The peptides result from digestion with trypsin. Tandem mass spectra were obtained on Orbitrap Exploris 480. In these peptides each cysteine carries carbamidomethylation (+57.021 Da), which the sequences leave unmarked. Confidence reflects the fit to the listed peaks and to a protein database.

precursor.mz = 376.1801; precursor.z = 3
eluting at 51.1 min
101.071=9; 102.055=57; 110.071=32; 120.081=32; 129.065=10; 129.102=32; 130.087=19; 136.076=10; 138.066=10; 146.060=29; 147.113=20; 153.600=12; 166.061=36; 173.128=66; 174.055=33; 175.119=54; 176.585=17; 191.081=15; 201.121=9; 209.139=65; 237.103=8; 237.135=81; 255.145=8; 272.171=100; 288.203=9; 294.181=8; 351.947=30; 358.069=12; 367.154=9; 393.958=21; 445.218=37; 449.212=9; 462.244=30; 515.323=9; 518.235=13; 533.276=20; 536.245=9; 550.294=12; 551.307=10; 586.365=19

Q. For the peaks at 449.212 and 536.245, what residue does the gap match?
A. Spacing 87.033 -> serine (S), residue mass 87.032.

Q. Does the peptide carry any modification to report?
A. Yes: oxidation to kynurenine on W7.

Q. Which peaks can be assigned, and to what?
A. 175.119 is y1 +R | 272.171 is y2 +P | 462.244 is y3 +W(kyn) | 237.135 is b2 +HV | 449.212 is b4 +PD | 536.245 is b5 +S | 255.145 is y2-NH3 | 445.218 is y3-NH3 | 518.235 is b5-H2O | 209.139 is a2 | 102.055 is imm E | 110.071 is imm H

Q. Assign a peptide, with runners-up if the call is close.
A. HVPDSEW(kyn)PR (prob. 90%)